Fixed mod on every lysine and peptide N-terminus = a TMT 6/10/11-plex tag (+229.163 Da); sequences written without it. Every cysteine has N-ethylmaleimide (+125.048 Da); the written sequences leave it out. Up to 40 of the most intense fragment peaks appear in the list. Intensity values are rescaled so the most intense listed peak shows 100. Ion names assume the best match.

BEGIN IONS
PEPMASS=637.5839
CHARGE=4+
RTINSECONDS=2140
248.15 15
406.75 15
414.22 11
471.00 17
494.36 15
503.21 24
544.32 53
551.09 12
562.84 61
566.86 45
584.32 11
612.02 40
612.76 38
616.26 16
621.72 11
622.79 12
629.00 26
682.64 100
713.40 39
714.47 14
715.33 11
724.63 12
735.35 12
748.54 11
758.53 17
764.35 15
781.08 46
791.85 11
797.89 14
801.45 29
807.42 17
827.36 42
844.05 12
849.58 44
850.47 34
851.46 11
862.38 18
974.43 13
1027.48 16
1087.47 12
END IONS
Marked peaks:
b6^2: 494.36
b7^2: 551.09
y12^3: 566.86
b3: 584.32
y13^3: 612.76
b4: 713.40
b4 13C: 714.47
y10^2 or b16^3: 724.63
y11^2: 781.08
y12^2: 849.58
Call: IQLEHHISPGDFPDCQK, probability 90%
Elemental formula: C108[13C]8H177N27[15N]2O33S | Monoisotopic mass: 2546.2993 Da | Matched intensity: 28% | Bonds covered: 5 of 16 | Residues the ladder does not order: I1-L3, S8-K17

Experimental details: Sample organism: Mus musculus. The proteins were cleaved with trypsin. Mass spectrometer LTQ Orbitrap Velos, fragmentation CID. Expect fragment mass errors of up to 0.5 m/z.